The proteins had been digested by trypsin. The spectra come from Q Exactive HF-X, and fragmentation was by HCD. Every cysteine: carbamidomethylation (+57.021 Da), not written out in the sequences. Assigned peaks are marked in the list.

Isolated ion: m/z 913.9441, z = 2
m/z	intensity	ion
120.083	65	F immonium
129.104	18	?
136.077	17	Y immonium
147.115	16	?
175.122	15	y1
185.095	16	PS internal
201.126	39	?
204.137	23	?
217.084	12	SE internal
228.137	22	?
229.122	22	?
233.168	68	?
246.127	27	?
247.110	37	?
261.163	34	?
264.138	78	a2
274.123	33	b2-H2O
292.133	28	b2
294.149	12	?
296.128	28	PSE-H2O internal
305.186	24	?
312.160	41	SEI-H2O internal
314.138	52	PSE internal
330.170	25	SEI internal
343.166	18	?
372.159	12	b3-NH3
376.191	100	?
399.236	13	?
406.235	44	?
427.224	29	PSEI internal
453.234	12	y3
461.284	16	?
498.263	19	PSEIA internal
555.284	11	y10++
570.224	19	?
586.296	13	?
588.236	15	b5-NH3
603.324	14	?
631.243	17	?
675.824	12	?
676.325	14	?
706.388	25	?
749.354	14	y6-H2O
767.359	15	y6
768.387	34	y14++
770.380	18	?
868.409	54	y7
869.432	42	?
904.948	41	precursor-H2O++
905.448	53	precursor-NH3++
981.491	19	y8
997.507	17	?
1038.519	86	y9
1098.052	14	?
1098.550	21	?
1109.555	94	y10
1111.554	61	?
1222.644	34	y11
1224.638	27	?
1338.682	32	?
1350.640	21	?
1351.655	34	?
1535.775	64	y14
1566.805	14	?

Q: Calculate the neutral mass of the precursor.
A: Take the m/z, subtract 1.00728, multiply what remains by 2, and you get 1825.874 Da.

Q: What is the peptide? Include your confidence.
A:
1) QYPSEIAGITNAEFMR | 90%

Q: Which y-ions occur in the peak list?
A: y1, y3, y6, y7, y8, y9, y10, y11 and y14.

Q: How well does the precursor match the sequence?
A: The theoretical m/z is 913.9407, which gives an error of +3.7 ppm.